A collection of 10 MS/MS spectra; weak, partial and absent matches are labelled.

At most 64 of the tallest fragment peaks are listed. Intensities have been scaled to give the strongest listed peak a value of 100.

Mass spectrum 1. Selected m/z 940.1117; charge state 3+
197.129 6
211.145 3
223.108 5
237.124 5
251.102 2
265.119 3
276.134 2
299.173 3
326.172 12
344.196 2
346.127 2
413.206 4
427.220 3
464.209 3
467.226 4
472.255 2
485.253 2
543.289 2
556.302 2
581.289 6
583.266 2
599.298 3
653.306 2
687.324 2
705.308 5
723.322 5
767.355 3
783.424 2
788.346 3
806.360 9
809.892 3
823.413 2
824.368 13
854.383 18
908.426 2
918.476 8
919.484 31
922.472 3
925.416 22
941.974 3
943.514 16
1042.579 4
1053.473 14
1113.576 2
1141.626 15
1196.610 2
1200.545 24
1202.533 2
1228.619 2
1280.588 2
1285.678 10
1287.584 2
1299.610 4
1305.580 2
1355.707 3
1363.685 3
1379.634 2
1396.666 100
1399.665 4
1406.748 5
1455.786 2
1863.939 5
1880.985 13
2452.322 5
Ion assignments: 467.226 -> y3 +YER, 653.306 -> y4 +W, 767.355 -> y5 +N, 854.383 -> y6 +S, 925.416 -> y7 +A, 1053.473 -> y8 +Q, 1200.545 -> y9 +F, 1299.610 -> y10 +V, 1396.666 -> y11 +P, 265.119 -> b2 +TY, 723.322 -> b6, 824.368 -> b7 +T, 1379.634 -> y11-NH3, 705.308 -> b6-H2O, 806.360 -> b7-H2O, 1305.580 -> b12-H2O, 237.124 -> a2, 197.129 -> VP internal, 211.145 -> PL internal, 276.134 -> FQ internal, 326.172 -> PLD internal, 344.196 -> PVF internal, 346.127 -> TDE internal, 413.206 -> PLDS internal, 427.220 -> TPLD internal, 472.255 -> PVFQ internal, 543.289 -> PVFQA internal
ID: TYTDELTPLDSSVPVFQASNWYER (99%)
Cleavages seen: 12 of 23
Protein: NADH dehydrogenase [ubiquinone] iron-sulfur protein 3, mitochondrial (ndufs3, Q566S4)

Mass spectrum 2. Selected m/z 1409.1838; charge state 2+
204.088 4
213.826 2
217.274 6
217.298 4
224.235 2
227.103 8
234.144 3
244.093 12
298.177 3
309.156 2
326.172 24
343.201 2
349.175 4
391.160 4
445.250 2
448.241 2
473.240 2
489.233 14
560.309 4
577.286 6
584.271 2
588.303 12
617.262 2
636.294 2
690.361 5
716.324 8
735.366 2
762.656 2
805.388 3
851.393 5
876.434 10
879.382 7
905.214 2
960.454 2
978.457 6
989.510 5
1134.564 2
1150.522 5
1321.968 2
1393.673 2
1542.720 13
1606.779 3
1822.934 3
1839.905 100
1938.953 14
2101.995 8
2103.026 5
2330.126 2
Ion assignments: 234.144 -> y2 +SK, 349.175 -> y3 +D, 448.241 -> y4 +V, 577.286 -> y5 +E, 690.361 -> y6 +I, 805.388 -> y7 +D, 876.434 -> y8 +A, 989.510 -> y9 +I, 1542.720 -> y13, 1839.905 -> y16 +PTV, 1938.953 -> y17 +V, 2101.995 -> y18 +Y, 2330.126 -> y20 +EV, 244.093 -> b2 +DQ, 391.160 -> b3 +F, 617.262 -> b5 +PE, 716.324 -> b6 +V, 879.382 -> b7 +Y, 978.457 -> b8 +V, 1134.564 -> y10-H2O, 960.454 -> b8-H2O, 851.393 -> a7, 227.103 -> PE internal, 298.177 -> VPT internal, 326.172 -> PEV internal, 473.240 -> FPEV internal, 489.233 -> PEVY internal, 588.303 -> PEVYV internal
ID: DQFPEVYVPTVFENYIADIEVDSK (99%)
Cleavages seen: 16 of 23

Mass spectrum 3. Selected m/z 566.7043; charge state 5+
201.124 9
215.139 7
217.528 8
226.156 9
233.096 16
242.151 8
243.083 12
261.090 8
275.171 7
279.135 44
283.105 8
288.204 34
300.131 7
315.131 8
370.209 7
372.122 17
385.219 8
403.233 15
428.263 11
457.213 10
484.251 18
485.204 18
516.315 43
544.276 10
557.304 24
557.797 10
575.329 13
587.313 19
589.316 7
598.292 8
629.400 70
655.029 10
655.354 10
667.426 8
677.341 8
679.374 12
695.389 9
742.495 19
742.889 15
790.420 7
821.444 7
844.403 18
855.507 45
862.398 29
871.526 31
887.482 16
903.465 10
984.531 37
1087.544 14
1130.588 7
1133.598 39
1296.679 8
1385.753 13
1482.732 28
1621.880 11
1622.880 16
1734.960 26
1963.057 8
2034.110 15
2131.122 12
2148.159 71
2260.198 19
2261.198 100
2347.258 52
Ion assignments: 862.398 -> y7, 1087.544 -> y9 +PK, 544.276 -> y9++, 1385.753 -> y12 +LGK, 1621.880 -> y14 +HV, 1734.960 -> y15 +L, 1963.057 -> y17 +EV, 655.029 -> y17+++, 2034.110 -> y18 +A, 2148.159 -> y19 +N, 242.151 -> b3 +ALG, 370.209 -> b4 +Q, 484.251 -> b5 +N, 2131.122 -> y19-NH3, 300.131 -> GQN internal, 315.131 -> NAE internal, 1622.880 -> y14 isotope
ID: ALGQNPTNAEVLHVLGKPKPEDM(ox)QVK (90%)
Cleavages seen: 11 of 25
Protein: Atrial myosin light chain (myl13, Q7ZUB0)

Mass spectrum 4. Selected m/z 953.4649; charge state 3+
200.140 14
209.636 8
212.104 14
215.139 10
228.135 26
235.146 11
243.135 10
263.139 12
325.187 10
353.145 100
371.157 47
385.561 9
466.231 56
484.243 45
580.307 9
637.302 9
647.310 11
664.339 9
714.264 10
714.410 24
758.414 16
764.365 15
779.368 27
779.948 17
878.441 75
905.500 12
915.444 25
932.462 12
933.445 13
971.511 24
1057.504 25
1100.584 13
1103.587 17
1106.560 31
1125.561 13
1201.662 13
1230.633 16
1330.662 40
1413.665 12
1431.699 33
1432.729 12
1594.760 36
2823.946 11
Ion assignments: 1100.584 -> y9, 1330.662 -> y11 +TE, 1431.699 -> y12 +T, 1594.760 -> y13 +Y, 1106.560 -> y19++, 371.157 -> b4, 484.243 -> b5 +L, 647.310 -> b6 +Y, 200.140 -> y2-H2O, 353.145 -> b4-H2O, 466.231 -> b5-H2O, 215.139 -> TL internal, 228.135 -> NL internal, 235.146 -> YV-CO internal, 243.135 -> EL internal, 263.139 -> YV internal
ID: (pyro)-QSATLYVGNLSFYTTEEQVHELFAK (90%)
Cleavages seen: 7 of 24
Protein: Nuclear cap-binding protein subunit 2 (ncbp2, Q8JGR6)

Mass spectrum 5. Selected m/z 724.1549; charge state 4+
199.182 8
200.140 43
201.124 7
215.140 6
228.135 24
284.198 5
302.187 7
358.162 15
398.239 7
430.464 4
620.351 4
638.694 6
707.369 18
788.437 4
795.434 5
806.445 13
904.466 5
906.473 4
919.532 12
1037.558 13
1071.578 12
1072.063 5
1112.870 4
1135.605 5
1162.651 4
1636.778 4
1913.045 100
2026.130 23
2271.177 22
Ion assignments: 1037.558 -> y8, 1913.045 -> y16, 2026.130 -> y17 +L, 1135.605 -> y19++ +ED, 228.135 -> b2 +NI, 398.239 -> b4 +VA, 200.140 -> a2, 201.124 -> SL internal, 284.198 -> IVA internal, 358.162 -> LED internal
ID: NIVAILEDLPSLRPPIDHLC(cam)ELLPR (90%)
Cleavages seen: 6 of 24
Protein: P450 (Cytochrome) oxidoreductase b isoform X1 (porb, A0AC58HA80)

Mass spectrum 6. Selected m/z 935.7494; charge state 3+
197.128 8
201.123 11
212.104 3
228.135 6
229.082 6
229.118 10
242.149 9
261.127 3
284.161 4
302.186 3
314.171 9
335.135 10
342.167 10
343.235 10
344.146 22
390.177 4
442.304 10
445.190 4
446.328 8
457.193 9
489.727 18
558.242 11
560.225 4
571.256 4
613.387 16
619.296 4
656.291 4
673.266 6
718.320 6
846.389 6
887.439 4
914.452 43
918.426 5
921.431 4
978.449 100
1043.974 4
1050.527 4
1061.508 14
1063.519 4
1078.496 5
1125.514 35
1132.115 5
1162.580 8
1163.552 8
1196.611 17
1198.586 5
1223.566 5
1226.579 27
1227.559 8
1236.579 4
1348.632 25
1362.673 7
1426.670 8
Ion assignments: 978.449 -> y8, 489.727 -> y8++, 1125.514 -> y9 +F, 1226.579 -> y10 +T, 1426.670 -> y12 +SL, 229.082 -> b2 +(ac)-AD, 342.167 -> b3 +L, 457.193 -> b4 +D, 558.242 -> b5 +T, 673.266 -> b6 +D, 914.452 -> y8-CH4SO, 314.171 -> a3, 201.123 -> SL internal, 229.118 -> DL internal, 344.146 -> DLD internal, 445.190 -> DLDT internal
ID: (ac)-ADLDTDFTSGDAGASLTFPM(ox)QC(cam)SALR (90%)
Cleavages seen: 9 of 25
Protein: Eukaryotic translation initiation factor 5A-2 isoform X1 (eif5a2, A0AC58GMW1)

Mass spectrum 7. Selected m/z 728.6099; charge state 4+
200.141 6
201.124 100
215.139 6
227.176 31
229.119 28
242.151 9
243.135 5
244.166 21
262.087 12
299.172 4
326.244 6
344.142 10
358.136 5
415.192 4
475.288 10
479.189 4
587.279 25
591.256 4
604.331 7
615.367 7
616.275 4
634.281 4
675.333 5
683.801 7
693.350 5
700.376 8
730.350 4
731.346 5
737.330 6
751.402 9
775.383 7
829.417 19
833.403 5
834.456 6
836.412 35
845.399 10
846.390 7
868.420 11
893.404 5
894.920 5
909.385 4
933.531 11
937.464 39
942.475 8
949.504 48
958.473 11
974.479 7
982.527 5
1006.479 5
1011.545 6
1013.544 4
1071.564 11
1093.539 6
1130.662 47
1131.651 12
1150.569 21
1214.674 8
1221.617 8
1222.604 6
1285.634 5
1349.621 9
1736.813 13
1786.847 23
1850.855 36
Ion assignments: 475.288 -> y5, 604.331 -> y6 +E, 751.402 -> y7 +F, 937.464 -> y9 +GE, 1093.539 -> y11 +GV, 1150.569 -> y12 +G, 1221.617 -> y13 +A, 262.087 -> b2 +NM(ox), 634.281 -> b6, 358.136 -> b3-NH3, 616.275 -> b6-H2O
ID: NM(ox)ITGTSQADC(cam)AVLIVAGGVGEFEAGISK (90%)
Cleavages seen: 9 of 28
Protein: Elongation factor 1-alpha (eef1a, Q92005)

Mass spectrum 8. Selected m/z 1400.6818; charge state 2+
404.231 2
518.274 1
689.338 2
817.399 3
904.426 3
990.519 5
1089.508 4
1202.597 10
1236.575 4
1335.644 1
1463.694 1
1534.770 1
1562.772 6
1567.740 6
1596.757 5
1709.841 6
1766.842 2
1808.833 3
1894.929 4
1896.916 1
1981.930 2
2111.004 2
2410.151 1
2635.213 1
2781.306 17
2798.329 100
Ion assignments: 404.231 -> y3 +WAK, 518.274 -> y4 +N, 689.338 -> y6 +GN, 817.399 -> y8 +GA
ID: SGAFGQLFRPDNFIFGQTGAGNNWAK (60%)

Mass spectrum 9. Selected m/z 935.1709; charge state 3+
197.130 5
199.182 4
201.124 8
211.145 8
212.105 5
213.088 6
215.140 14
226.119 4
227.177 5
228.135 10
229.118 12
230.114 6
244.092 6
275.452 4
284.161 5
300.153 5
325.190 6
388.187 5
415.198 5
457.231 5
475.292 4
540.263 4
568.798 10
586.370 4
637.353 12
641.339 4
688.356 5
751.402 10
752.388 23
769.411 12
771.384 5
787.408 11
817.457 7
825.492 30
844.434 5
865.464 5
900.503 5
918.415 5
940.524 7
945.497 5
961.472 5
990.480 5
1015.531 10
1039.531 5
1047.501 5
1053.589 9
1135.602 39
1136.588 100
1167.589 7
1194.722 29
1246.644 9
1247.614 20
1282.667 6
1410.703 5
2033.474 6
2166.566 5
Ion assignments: 637.353 -> y5, 751.402 -> y6 +N, 1135.602 -> y10, 688.356 -> b7, 787.408 -> b8 +V, 900.503 -> b9 +L, 1015.531 -> b10 +D, 1246.644 -> y11-NH3, 769.411 -> b8-H2O, 215.140 -> a2, 300.153 -> IDA internal, 457.231 -> DLID internal
ID: EISSSLAVLDLIDAIQPSSINYDLVK (90%)
Cleavages seen: 7 of 25
Protein: Plastin-3 (pls3, Q6DG81)

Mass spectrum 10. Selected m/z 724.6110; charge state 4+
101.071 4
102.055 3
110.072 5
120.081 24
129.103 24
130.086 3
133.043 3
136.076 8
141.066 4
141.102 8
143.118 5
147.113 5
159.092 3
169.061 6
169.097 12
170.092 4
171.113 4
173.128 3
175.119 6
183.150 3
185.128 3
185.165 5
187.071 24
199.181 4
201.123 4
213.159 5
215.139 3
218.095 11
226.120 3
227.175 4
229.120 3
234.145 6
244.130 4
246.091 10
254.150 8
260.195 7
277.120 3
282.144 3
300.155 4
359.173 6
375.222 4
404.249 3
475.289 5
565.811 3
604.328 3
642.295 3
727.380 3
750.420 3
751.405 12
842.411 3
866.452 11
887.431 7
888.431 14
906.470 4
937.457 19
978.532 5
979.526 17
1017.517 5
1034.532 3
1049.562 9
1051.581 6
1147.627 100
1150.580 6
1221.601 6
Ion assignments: 147.113 -> y1 +K, 234.145 -> y2 +S, 404.249 -> y4 +GI, 475.289 -> y5 +A, 604.328 -> y6 +E, 751.405 -> y7 +F, 937.457 -> y9 +GE, 1150.580 -> y12 +GGV, 1221.601 -> y13 +A, 246.091 -> b2 +NM, 359.173 -> b3 +I, 129.103 -> y1-H2O, 130.086 -> y1-NH3, 218.095 -> a2, 101.071 -> Q immonium, 102.055 -> E immonium, 120.081 -> F immonium, 133.043 -> C(cam) immonium
ID: NMITGTSQADC(cam)AVLIVAGGVGEFEAGISK (90%)
Cleavages seen: 11 of 28
Protein: Elongation factor 1-alpha (eef1a, Q92005)

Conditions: Sample source (organism): Danio rerio. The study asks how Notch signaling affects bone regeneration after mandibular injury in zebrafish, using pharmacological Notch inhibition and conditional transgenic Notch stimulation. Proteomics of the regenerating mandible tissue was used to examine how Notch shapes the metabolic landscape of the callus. Digestion of the proteins employed trypsin. Instrument for these spectra: Q Exactive HF. Peaks come from MaxQuant's processed lists, in which most multiply charged fragments are given as 1+.